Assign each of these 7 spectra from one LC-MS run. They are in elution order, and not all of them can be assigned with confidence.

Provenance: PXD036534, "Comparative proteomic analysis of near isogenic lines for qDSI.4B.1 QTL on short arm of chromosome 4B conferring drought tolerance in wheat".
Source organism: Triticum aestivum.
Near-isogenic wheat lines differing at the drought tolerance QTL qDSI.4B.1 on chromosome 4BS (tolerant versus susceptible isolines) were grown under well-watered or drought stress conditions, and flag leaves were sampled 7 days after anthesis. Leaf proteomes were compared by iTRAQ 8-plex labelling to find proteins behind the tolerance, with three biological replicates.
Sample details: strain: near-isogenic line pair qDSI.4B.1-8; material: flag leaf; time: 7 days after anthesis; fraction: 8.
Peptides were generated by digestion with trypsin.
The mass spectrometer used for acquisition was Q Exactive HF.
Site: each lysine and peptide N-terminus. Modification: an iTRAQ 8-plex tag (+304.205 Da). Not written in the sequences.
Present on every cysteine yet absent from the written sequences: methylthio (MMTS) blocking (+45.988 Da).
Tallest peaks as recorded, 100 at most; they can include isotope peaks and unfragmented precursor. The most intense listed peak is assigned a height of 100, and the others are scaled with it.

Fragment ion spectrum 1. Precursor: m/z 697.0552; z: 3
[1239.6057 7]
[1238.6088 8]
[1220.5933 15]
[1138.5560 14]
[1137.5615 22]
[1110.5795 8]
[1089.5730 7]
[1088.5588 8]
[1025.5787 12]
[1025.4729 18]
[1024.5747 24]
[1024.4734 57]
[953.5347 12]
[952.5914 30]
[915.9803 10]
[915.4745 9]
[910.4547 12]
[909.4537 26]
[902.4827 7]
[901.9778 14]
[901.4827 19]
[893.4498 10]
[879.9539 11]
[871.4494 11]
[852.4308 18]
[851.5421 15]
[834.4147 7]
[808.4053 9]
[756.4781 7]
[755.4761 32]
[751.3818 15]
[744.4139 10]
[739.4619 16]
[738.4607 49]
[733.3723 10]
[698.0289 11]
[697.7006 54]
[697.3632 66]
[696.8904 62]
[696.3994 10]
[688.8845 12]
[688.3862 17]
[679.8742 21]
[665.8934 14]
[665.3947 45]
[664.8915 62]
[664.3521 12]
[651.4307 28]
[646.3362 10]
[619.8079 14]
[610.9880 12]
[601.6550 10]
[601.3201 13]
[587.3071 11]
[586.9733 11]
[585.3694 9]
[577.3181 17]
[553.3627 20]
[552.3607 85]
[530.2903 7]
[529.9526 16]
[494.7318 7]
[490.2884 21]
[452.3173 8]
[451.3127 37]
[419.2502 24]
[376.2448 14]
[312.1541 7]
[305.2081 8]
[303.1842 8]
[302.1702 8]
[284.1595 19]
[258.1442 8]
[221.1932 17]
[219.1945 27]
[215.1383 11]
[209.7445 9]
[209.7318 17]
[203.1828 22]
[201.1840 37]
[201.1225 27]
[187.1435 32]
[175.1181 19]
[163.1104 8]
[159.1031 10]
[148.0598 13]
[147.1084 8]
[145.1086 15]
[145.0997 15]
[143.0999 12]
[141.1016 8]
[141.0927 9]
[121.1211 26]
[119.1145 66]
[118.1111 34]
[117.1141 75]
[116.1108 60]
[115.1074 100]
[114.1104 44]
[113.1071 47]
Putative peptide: NASSSTGN(+0.98)ITLSVTK
Match confidence: very high, 99%
Molecular formula: C74[13C]14H153N23[15N]2O32 | Calculated mass: 2088.1524 Da | Cleavages seen: 14 of 14 | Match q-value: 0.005
Assigned peaks:
y1 +K: 451.3127
y2 +T: 552.3607
y3 +V: 651.4307
y4 +S: 738.4607
y5 +L: 851.5421
y6 +T: 952.5914
b1 +N: 419.2502
b2 +A: 490.2884
b3 +S: 577.3181
b4 +S: 664.3521
b5 +S: 751.3818
b6 +T: 852.4308
b7 +G: 909.4537
b8 +N(+0.98): 1024.4734
b9 +I: 1137.5615
b10 +T: 1238.6088
b4-H2O: 646.3362
b5-H2O: 733.3723
b6-H2O: 834.4147
b10-H2O: 1220.5933
internal TLS-H2O: 284.1595
internal TLS: 302.1702
intact tag: 305.2081
reporter: 113.1071
reporter: 114.1104
reporter: 115.1074
reporter: 116.1108
reporter: 117.1141
reporter: 118.1111
reporter: 119.1145
reporter: 121.1211
y1 M+1: 452.3173
y2 M+1: 553.3627
y4 M+1: 739.4619
b7 M+1: 910.4547
b8 M+1: 1025.4729
b9 M+1: 1138.5560
b10 M+1: 1239.6057

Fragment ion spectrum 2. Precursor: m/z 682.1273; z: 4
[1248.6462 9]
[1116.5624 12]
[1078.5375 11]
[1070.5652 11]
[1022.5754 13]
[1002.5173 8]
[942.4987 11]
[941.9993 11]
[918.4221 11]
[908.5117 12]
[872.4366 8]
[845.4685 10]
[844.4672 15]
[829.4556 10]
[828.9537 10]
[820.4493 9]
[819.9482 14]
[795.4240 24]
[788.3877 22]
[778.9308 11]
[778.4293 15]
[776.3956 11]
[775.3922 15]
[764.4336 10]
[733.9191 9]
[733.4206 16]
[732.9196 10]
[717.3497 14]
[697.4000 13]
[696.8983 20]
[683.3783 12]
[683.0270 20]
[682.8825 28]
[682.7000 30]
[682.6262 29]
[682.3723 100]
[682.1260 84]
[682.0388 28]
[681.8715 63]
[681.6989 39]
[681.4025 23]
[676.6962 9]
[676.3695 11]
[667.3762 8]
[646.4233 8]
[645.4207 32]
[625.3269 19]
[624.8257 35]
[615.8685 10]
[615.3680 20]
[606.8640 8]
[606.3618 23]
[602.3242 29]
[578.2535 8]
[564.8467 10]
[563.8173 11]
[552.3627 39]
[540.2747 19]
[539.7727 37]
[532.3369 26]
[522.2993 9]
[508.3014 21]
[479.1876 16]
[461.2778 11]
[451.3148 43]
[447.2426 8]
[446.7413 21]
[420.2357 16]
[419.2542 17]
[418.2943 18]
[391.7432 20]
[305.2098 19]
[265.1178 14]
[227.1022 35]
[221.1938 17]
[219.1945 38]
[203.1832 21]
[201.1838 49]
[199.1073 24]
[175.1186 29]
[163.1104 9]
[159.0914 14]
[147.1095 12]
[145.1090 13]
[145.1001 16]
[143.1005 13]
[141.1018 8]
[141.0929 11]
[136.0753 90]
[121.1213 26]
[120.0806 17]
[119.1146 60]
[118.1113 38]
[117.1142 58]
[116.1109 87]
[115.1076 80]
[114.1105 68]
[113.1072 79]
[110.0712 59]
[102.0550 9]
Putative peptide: RSQTDADLGIVEVDKGWAR with an M+1 precursor
Match confidence: high, 90%
Molecular formula: C104[13C]14H194N34[15N]2O37 | Calculated mass: 2723.4816 Da | Cleavages seen: 6 of 18 | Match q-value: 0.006
Assigned peaks:
y1 +R: 175.1186
y5 2+: 461.2778
b5 2+: 446.7413
b7 +AD: 1078.5375
b7 2+: 539.7727
b9 +LG: 1248.6462
b9 2+: 624.8257
b12 2+ +IVE: 795.4240
precursor 4+: 681.8715
imm E: 102.0550
imm W: 159.0914
intact tag: 305.2098
reporter: 113.1072
reporter: 114.1105
reporter: 115.1076
reporter: 116.1109
reporter: 117.1142
reporter: 118.1113
reporter: 119.1146
reporter: 121.1213
b5 2+ M+1: 447.2426
b7 2+ M+1: 540.2747
b9 2+ M+1: 625.3269
precursor 4+ M+1: 682.1260
precursor 4+ M+2: 682.3723
precursor 4+ M+3: 682.6262

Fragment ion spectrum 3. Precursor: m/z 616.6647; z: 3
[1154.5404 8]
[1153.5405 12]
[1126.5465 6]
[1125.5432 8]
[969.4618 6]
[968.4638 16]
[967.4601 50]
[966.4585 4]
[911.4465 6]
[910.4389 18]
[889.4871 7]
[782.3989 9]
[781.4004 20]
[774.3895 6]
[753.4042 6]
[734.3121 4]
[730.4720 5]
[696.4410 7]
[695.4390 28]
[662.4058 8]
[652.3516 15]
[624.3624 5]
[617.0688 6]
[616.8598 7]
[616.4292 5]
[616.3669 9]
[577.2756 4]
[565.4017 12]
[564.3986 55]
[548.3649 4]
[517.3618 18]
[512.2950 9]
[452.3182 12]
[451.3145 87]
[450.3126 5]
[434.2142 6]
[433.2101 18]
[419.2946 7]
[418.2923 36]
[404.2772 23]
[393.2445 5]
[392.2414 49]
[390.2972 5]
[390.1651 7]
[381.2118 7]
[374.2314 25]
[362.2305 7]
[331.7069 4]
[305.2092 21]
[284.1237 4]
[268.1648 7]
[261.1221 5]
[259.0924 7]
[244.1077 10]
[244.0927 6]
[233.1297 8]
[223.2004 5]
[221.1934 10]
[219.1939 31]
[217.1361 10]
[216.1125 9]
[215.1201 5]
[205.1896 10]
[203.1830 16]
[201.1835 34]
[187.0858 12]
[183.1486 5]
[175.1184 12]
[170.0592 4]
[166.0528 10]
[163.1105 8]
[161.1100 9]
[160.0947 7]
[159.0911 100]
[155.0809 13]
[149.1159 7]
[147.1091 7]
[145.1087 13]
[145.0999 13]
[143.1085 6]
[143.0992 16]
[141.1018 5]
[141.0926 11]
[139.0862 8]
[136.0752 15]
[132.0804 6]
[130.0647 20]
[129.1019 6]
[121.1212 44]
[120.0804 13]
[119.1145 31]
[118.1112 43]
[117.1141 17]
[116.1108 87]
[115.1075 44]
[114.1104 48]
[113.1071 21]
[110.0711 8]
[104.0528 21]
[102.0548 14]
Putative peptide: SPYEEGWMIK
Match confidence: very high, 99%
Molecular formula: C71[13C]14H130N18[15N]2O23S | Calculated mass: 1846.9749 Da | Cleavages seen: 8 of 9 | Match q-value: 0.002 | Peptide ends: one end was not made by the enzyme
Assigned peaks:
y1 +K: 451.3145
y2 +I: 564.3986
y3 +M: 695.4390
b1 +S: 392.2414
b3 +PY: 652.3516
b4 +E: 781.4004
b5 +E: 910.4389
b6 +G: 967.4601
b7 +W: 1153.5405
a3: 624.3624
a4: 753.4042
a7: 1125.5432
internal GW-CO: 216.1125
internal GW: 244.1077
internal EE: 259.0924
internal PY: 261.1221
internal PYE: 390.1651
imm E: 102.0548
imm M: 104.0528
imm Y: 136.0752
imm W: 159.0911
intact tag: 305.2092
reporter: 113.1071
reporter: 114.1104
reporter: 115.1075
reporter: 116.1108
reporter: 117.1141
reporter: 118.1112
reporter: 119.1145
reporter: 121.1212
imm W M+1: 160.0947
b1 M+1: 393.2445
y1 M+1: 452.3182
y2 M+1: 565.4017
y3 M+1: 696.4410
b4 M+1: 782.3989
b5 M+1: 911.4465
b6 M+1: 968.4638
b6 M+2: 969.4618
a7 M+1: 1126.5465
b7 M+1: 1154.5404

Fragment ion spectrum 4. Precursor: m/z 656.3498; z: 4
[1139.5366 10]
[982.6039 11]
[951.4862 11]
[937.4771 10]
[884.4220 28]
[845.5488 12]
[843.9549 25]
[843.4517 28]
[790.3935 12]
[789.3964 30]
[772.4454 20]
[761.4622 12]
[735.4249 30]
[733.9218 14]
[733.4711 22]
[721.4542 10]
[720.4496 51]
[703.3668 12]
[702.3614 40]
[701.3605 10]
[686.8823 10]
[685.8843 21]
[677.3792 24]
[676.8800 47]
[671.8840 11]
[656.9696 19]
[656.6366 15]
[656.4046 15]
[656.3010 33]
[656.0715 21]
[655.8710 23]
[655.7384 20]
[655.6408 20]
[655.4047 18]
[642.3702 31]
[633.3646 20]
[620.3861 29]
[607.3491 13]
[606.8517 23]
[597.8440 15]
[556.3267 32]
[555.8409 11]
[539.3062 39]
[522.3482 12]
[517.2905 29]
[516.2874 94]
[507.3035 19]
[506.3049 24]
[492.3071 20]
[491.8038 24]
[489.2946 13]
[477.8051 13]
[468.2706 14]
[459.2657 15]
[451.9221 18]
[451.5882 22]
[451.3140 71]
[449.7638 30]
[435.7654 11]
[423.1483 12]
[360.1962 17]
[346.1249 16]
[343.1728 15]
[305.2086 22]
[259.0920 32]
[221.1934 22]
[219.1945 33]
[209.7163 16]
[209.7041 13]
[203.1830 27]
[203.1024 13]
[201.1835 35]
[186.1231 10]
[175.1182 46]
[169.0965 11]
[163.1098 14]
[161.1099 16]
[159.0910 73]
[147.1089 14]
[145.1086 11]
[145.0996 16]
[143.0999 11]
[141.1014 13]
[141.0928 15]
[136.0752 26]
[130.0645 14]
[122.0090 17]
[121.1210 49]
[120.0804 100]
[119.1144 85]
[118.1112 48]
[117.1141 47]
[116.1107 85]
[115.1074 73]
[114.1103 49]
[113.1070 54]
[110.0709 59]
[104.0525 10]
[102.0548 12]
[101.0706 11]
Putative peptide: RLTGLHETASISDFSWGVANR with an M+1 precursor
Match confidence: very high, 99%
Molecular formula: C108[13C]7H181N34[15N]O35 | Calculated mass: 2620.3665 Da | Cleavages seen: 13 of 20 | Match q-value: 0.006
Assigned peaks:
y1 +R: 175.1182
y3 +AN: 360.1962
y4 +V: 459.2657
y5 +G: 516.2874
y6 +W: 702.3614
y7 +S: 789.3964
b5: 845.5488
b6 +H: 982.6039
b6 2+: 491.8038
b7 2+ +E: 556.3267
b8 2+ +T: 606.8517
b9 2+ +A: 642.3702
b10 2+ +S: 685.8843
b13 2+ +ISD: 843.4517
y3-NH3: 343.1728
b8-H2O 2+: 597.8440
b9-H2O 2+: 633.3646
b10-H2O 2+: 676.8800
b11-NH3 2+: 733.9218
b15-H2O 2+: 951.4862
imm E: 102.0548
imm H: 110.0709
imm W: 159.0910
intact tag: 305.2086
reporter: 113.1070
reporter: 114.1103
reporter: 115.1074
reporter: 116.1107
reporter: 117.1141
reporter: 118.1112
reporter: 119.1144
reporter: 121.1210
b6 2+ M+1: 492.3071
y5 M+1: 517.2905
b8 2+ M+1: 607.3491
b10-H2O 2+ M+1: 677.3792
y6 M+1: 703.3668
y7 M+1: 790.3935
b13 2+ M+1: 843.9549

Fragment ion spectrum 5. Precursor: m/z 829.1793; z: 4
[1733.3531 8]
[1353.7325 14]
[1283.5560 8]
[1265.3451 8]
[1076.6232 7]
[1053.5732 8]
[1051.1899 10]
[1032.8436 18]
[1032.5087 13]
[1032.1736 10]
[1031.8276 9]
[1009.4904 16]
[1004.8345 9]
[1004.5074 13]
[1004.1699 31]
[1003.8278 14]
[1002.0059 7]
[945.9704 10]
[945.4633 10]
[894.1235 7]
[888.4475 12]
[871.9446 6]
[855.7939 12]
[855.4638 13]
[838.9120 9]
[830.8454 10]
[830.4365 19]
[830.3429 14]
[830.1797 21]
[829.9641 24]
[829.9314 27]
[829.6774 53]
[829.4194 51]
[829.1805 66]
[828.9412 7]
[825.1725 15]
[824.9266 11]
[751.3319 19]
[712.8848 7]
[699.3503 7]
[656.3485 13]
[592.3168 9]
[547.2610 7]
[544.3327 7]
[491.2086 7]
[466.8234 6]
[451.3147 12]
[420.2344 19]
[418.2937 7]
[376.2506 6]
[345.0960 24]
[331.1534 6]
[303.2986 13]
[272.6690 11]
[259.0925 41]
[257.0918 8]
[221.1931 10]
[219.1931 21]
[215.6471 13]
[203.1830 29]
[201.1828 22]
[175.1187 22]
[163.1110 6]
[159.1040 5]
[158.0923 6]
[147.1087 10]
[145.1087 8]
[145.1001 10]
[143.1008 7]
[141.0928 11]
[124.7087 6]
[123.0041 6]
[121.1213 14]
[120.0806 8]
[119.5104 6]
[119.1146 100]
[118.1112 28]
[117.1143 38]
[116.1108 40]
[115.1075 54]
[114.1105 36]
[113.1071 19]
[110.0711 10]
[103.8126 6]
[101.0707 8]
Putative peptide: DTDDKQINVTCEVQQLLGN(+0.98)NRVR
Match confidence: moderate, 75%
Other contenders: DTDDKQINVTCEVQQLLGNN(+0.98)RVR, very low, 15%
Assigned peaks (first sequence):
y1 +R: 175.1187
y3 2+ +RV: 215.6471
y4 +N: 544.3327
y4 2+: 272.6690
y14 2+: 838.9120
y15 2+ +V: 888.4475
y16 2+ +N: 945.4633
y17 2+ +I: 1002.0059
b1 +D: 420.2344
b4 +TDD: 751.3319
b5 2+ +K: 592.3168
b6 2+ +Q: 656.3485
b7 2+ +I: 712.8848
y1-NH3: 158.0923
y6-NH3: 699.3503
y9-NH3: 1053.5732
precursor-NH3 4+: 824.9266
precursor 4+: 829.1805
imm Q: 101.0707
reporter: 113.1071
reporter: 114.1105
reporter: 115.1075
reporter: 116.1108
reporter: 117.1143
reporter: 118.1112
reporter: 119.1146
reporter: 121.1213
precursor-NH3 4+ M+1: 825.1725
y16 2+ M+1: 945.9704

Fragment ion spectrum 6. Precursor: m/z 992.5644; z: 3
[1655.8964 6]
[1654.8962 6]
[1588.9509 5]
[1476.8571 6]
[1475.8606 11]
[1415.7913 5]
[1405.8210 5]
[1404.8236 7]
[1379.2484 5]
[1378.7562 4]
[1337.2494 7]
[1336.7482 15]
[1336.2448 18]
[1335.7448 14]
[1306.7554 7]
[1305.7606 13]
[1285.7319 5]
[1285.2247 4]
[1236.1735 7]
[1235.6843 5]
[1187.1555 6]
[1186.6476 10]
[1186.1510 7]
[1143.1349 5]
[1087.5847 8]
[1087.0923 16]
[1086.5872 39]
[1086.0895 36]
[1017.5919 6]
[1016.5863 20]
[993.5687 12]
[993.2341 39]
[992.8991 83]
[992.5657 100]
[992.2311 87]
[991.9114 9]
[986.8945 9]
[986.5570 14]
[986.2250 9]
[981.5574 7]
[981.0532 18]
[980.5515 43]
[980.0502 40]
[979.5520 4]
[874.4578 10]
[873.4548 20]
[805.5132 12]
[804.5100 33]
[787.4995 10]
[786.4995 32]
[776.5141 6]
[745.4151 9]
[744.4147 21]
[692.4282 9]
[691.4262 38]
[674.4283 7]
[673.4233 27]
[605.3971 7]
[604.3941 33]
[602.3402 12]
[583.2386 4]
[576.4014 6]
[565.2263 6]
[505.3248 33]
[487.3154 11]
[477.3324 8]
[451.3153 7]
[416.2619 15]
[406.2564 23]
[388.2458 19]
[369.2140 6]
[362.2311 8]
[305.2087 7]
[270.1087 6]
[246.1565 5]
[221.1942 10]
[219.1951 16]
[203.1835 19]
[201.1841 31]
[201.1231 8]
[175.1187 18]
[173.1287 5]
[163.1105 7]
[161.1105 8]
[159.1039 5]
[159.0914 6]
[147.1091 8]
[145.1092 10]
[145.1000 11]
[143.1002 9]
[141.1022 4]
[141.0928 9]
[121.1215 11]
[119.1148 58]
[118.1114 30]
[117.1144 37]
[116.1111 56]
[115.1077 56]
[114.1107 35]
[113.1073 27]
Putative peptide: TVVSIPN(+0.98)GPSELAVKEAAWGLAR with an M+1 precursor
Match confidence: high, 90%
Molecular formula: C120[13C]14H220N34[15N]2O39 | Calculated mass: 2973.6749 Da | Cleavages seen: 16 of 22
Assigned peaks:
y1 +R: 175.1187
y2 +A: 246.1565
y4 +GL: 416.2619
y5 +W: 602.3402
y7 +AA: 744.4147
y8 +E: 873.4548
y9 +K: 1305.7606
y10 +V: 1404.8236
y11 +A: 1475.8606
y12 +L: 1588.9509
y16 2+: 980.0502
y18 2+ +PN(+0.98): 1086.0895
y20 2+ +SI: 1186.1510
y21 2+ +V: 1235.6843
y22 2+ +V: 1285.2247
b1 +T: 406.2564
b2 +V: 505.3248
b3 +V: 604.3941
b4 +S: 691.4262
b5 +I: 804.5100
b7 +PN(+0.98): 1016.5863
b2-H2O: 487.3154
b4-H2O: 673.4233
b5-H2O: 786.4995
a2: 477.3324
a3: 576.4014
a5: 776.5141
precursor-H2O 3+: 986.2250
precursor 3+: 992.2311
internal SI-CO: 173.1287
internal SI: 201.1231
internal PN(+0.98)G: 270.1087
internal PN(+0.98)GPSE: 583.2386
imm W: 159.0914
reporter: 113.1073
reporter: 114.1107
reporter: 115.1077
reporter: 116.1111
reporter: 117.1144
reporter: 118.1114
reporter: 119.1148
reporter: 121.1215
b3 M+1: 605.3971
b4-H2O M+1: 674.4283
b4 M+1: 692.4282
y7 M+1: 745.4151
b5-H2O M+1: 787.4995
b5 M+1: 805.5132
y8 M+1: 874.4578
y16 2+ M+1: 980.5515
y16 2+ M+2: 981.0532
y16 2+ M+3: 981.5574
precursor-H2O 3+ M+1: 986.5570
precursor-H2O 3+ M+2: 986.8945
precursor 3+ M+1: 992.5657
precursor 3+ M+2: 992.8991
precursor 3+ M+3: 993.2341
b7 M+1: 1017.5919
y18 2+ M+1: 1086.5872
y18 2+ M+2: 1087.0923
y18 2+ M+3: 1087.5847
y20 2+ M+1: 1186.6476
y20 2+ M+2: 1187.1555
y22 2+ M+1: 1285.7319
y9 M+1: 1306.7554
y10 M+1: 1405.8210
y11 M+1: 1476.8571

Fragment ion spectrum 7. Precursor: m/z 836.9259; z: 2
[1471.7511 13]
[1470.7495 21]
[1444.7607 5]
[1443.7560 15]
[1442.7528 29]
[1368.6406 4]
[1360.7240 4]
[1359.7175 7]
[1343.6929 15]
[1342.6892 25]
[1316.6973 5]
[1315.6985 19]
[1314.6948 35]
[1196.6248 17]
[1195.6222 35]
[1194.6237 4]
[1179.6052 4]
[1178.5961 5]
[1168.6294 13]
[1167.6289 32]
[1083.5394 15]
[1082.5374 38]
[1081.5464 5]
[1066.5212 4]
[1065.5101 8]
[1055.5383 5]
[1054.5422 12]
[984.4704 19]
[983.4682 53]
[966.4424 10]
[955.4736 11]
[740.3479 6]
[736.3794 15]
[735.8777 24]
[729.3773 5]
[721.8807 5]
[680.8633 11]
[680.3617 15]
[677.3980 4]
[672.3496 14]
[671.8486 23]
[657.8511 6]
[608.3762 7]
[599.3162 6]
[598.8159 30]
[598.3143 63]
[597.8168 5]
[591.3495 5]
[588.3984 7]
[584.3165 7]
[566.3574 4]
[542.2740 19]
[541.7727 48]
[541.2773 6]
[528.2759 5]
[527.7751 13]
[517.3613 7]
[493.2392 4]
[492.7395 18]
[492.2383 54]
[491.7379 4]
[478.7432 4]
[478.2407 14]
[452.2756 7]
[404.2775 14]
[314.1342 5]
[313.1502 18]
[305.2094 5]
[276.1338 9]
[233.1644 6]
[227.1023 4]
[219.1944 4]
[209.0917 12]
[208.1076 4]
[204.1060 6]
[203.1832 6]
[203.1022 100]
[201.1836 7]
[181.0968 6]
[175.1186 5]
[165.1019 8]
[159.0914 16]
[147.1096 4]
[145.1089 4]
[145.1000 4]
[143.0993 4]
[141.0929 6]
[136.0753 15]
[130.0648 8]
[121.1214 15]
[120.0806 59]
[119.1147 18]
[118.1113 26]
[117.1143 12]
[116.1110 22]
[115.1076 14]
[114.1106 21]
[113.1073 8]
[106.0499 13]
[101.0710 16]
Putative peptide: FRCPEVLFQPS
Match confidence: very high, 99%
Molecular formula: C69[13C]7H117N18[15N]O19S2 | Calculated mass: 1671.8420 Da | Cleavages seen: 8 of 10 | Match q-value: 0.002 | Peptide ends: one end was not made by the enzyme
Assigned peaks:
y1 +S: 106.0499
y2 +P: 203.1022
b1 +F: 452.2756
b2 +R: 608.3762
b5 +CPE: 983.4682
b5 2+: 492.2383
b6 +V: 1082.5374
b6 2+: 541.7727
b7 +L: 1195.6222
b7 2+: 598.3143
b8 +F: 1342.6892
b8 2+: 671.8486
b9 +Q: 1470.7495
b9 2+: 735.8777
y3-H2O: 313.1502
y3-NH3: 314.1342
b2-NH3: 591.3495
b3-NH3: 740.3479
b5-NH3: 966.4424
b6-NH3: 1065.5101
b7-NH3: 1178.5961
a3: 729.3773
a5: 955.4736
a6: 1054.5422
a7: 1167.6289
a8: 1314.6948
a9: 1442.7528
internal PE-H2O: 209.0917
internal PE: 227.1023
internal FQ: 276.1338
imm Q: 101.0710
intact tag: 305.2094
reporter: 113.1073
reporter: 114.1106
reporter: 115.1076
reporter: 116.1110
reporter: 117.1143
reporter: 118.1113
reporter: 119.1147
reporter: 121.1214
y2 M+1: 204.1060
b5 2+ M+1: 492.7395
b5 2+ M+2: 493.2392
b6 2+ M+1: 542.2740
b7 2+ M+1: 598.8159
b7 2+ M+2: 599.3162
b8 2+ M+1: 672.3496
b9 2+ M+1: 736.3794
b5 M+1: 984.4704
a6 M+1: 1055.5383
b6-NH3 M+1: 1066.5212
b6 M+1: 1083.5394
a7 M+1: 1168.6294
b7-NH3 M+1: 1179.6052
b7 M+1: 1196.6248
a8 M+1: 1315.6985
a8 M+2: 1316.6973
b8 M+1: 1343.6929
a9 M+1: 1443.7560
a9 M+2: 1444.7607
b9 M+1: 1471.7511